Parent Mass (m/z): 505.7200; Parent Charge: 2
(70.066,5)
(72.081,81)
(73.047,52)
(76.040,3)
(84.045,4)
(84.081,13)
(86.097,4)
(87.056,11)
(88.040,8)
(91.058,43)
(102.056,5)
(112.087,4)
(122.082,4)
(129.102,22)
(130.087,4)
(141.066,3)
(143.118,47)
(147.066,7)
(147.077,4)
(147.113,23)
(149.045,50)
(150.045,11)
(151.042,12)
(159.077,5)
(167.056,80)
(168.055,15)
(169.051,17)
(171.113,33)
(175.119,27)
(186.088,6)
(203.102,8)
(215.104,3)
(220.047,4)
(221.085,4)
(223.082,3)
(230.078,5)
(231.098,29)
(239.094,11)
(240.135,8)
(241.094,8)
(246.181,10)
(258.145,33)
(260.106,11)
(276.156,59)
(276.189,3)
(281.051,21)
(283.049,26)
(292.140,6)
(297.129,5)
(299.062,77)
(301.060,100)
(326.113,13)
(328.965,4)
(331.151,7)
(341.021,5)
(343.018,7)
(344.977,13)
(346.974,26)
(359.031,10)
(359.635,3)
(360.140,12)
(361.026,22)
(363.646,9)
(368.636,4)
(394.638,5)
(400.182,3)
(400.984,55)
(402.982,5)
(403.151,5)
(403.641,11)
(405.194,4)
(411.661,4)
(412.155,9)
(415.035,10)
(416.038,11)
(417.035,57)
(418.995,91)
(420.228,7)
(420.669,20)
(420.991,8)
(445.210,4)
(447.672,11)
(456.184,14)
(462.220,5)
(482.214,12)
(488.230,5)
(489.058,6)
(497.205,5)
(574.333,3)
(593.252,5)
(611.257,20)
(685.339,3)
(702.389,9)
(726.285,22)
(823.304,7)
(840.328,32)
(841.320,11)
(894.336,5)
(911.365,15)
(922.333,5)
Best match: VANDERC(triox)R - 90%
Elemental formula: C36H63N15O17S
Theoretical neutral mass: 1009.4247 Da
Intensity explained: 26%
Bonds covered: 7 of 7
Protein's organism: Homo sapiens
Precursor neutral mass: 1009.425 Da
Ion assignments: immonium V at 72.081, a2 at 143.118, b2 at 171.113, y6 at 840.328, y1 at 175.119, y5 at 726.285, y6^2 at 420.669, y4 at 611.257, y7 at 911.365, y7^2 at 456.184, y2 at 326.113, y3 at 482.214, y7-NH3^2 at 447.672, immonium N at 87.056, y5^2 at 363.646, y6-NH3^2 at 412.155, immonium D at 88.040, y6-NH3 at 823.304, y4-H2O^2 at 297.129, immonium E at 102.056, precursor-NH3^2 at 497.205, y4-H2O at 593.252, y7-NH3 at 894.336, immonium R-NH3 at 112.087, y6-H2O^2 at 411.661, immonium E-H2O at 84.045, b4 at 400.182

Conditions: Source organism: Homo sapiens. RNA pull-down with streptavidin magnetic beads; eluted proteins were run on SDS-PAGE and Coomassie stained, then in-gel digested with trypsin and desalted on C18; analysed by nanoLC-MS/MS (60 min gradient, C18) on a Q Exactive HF-X with DDA in positive mode. Sample conditions: treatment: bait: biotinylated LINC00955 RNA probe. Digestion was done with trypsin. The fragmentation method was HCD.